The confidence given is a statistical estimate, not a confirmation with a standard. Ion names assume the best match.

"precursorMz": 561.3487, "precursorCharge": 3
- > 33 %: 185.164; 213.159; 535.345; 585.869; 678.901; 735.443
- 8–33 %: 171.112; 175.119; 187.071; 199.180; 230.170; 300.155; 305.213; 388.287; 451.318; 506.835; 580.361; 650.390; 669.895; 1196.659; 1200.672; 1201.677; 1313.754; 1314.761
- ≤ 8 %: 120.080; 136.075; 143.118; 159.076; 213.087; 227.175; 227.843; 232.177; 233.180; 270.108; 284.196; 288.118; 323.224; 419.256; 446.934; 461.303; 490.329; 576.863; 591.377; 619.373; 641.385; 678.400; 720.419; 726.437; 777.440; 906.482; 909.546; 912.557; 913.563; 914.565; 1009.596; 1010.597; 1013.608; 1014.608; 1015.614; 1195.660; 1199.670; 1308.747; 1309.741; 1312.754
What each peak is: [(451.318, "y1"), (580.361, "y2"), (506.835, "y3^2"), (535.345, "y4^2"), (585.869, "y5^2"), (650.390, "y6^2"), (678.901, "y7^2"), (735.443, "y8^2"), (213.159, "b2"), (576.863, "y5-18^2"), (641.385, "y6-18^2"), (669.895, "y7-18^2"), (726.437, "y8-18^2"), (185.164, "a2"), (143.118, "internal LG-28"), (159.076, "internal TG"), (171.112, "internal LG"), (187.071, "internal GE"), (199.180, "internal LL-28"), (227.175, "internal LL"), (270.108, "internal GET-18"), (284.196, "internal LLG"), (288.118, "internal GET"), (300.155, "internal LGE"), (490.329, "internal GK[TMTpro]"), (591.377, "internal TGK[TMTpro]"), (619.373, "internal GK[TMTpro]E"), (720.419, "internal ETGK[TMTpro]"), (305.213, "tag ion")]
Call: VLLGETGK[TMTpro]EK[TMTpro], very high, 99%
Monoisotopic mass: 1681.0271 Da; Share of listed intensity explained: 72%; Bonds covered: 8 of 9; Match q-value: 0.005; From protein: Small ribosomal subunit protein uS17 (RPS11, P62280); Location: 23-32; Organism: Homo sapiens; Observed mass: 1681.024 Da

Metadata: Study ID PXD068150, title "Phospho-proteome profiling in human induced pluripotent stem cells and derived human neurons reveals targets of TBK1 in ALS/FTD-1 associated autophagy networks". Sample: Homo sapiens. Sample conditions: method: TMTpro 18-plex, Orbitrap HCD MS2. The peptides come from proteins digested with trypsin. These are HCD spectra.